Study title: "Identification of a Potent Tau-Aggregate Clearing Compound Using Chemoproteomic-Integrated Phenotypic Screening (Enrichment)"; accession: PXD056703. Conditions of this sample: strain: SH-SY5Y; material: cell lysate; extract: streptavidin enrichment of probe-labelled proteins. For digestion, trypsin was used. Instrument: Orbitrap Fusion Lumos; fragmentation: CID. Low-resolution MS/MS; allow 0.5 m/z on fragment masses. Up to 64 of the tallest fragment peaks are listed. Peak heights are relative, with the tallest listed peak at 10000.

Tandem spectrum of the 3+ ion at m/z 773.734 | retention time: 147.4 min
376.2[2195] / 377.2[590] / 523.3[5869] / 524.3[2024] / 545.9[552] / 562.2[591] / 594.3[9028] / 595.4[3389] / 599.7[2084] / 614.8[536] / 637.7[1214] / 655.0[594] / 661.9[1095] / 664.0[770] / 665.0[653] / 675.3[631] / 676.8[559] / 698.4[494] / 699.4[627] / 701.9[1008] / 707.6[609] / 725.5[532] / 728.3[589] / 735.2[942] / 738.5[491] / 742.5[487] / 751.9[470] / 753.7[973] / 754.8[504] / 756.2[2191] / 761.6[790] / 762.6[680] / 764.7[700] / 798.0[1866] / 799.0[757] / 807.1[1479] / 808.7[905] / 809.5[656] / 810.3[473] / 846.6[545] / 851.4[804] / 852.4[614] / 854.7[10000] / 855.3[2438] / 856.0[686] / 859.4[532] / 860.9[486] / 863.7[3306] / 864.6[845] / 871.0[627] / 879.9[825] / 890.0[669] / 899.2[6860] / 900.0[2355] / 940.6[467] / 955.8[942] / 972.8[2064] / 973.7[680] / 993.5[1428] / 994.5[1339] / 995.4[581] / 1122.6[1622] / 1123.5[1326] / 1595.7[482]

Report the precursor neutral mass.
A neutral mass of 2318.180 Da follows from (m/z − 1.00728) × 3.

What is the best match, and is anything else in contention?
WQYLLM(ox)AAEPYETIAFK(tmt) (confidence 0.99)

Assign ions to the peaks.
376.2,y1
377.2,y1 iso1
523.3,y2
524.3,y2 iso1
594.3,y3
595.4,y3 iso1
599.7,y8²⁺
655.0,y9-H2O²⁺
664.0,y9²⁺
699.4,y10²⁺
707.6,y4
735.2,y11²⁺
756.2,b12²⁺
798.0,b13-H2O²⁺
807.1,b13²⁺
808.7,y12²⁺ or y5
851.4,b6
854.7,b14-H2O²⁺
856.0,y13-H2O²⁺
863.7,b14²⁺
890.0,b15-H2O²⁺
899.2,b15²⁺
972.8,b16²⁺
993.5,b8
1122.6,b9
1123.5,b9 iso1
1595.7,b13-NH3

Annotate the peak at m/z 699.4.
m/z 699.4 is labelled y10²⁺, which refers to the last 10 residues (AEPYETIAFK), charge 2+.